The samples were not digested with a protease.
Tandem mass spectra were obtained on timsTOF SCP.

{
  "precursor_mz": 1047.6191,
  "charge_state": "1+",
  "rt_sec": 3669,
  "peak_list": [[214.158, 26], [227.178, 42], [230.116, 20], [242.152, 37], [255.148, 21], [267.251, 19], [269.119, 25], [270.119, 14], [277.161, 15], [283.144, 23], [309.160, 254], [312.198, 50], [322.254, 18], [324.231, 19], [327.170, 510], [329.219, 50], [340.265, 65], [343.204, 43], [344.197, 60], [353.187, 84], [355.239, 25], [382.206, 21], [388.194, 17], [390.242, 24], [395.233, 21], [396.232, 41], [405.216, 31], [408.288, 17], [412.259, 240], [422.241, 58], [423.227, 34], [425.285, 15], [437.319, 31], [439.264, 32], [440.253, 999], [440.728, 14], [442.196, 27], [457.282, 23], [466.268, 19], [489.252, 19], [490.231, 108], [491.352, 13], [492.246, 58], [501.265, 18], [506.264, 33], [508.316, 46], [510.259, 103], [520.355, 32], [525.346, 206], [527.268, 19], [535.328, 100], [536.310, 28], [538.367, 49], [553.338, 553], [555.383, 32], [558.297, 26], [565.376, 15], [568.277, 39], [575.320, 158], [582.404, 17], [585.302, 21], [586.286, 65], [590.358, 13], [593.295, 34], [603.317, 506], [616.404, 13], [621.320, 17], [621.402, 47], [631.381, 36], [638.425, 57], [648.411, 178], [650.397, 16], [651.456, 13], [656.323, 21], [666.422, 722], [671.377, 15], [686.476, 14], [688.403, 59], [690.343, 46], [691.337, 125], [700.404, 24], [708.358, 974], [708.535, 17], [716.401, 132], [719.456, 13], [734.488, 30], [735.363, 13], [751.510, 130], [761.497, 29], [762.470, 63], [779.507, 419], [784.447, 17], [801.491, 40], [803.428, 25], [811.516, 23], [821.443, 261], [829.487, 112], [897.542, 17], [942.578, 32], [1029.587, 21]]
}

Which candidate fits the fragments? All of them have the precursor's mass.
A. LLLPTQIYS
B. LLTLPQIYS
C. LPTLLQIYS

A (LLLPTQIYS).

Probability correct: 0.99
Peak labels:
440.253  int LPTQ
708.358  y6
666.422  b6
327.170  int PTQ
603.317  int PTQIY
779.507  b7
821.443  y7
309.160  int PTQ-H2O
648.411  b6-H2O
751.510  a7
691.337  y6-NH3
510.259  y4
340.265  b3
762.470  b7-NH3
492.246  y4-H2O
638.425  a6
312.198  int LPT
538.367  b5
690.343  y6-H2O
343.204  int TQI
227.178  b2
593.295  y5-H2O
506.264  int TQIY
942.578  b8
520.355  b5-H2O
437.319  b4
405.216  int QIY
761.497  b7-H2O
803.428  y7-H2O
269.119  y2
1029.587  precursor-H2O
382.206  y3
324.231  int LLP
425.285  int LLPT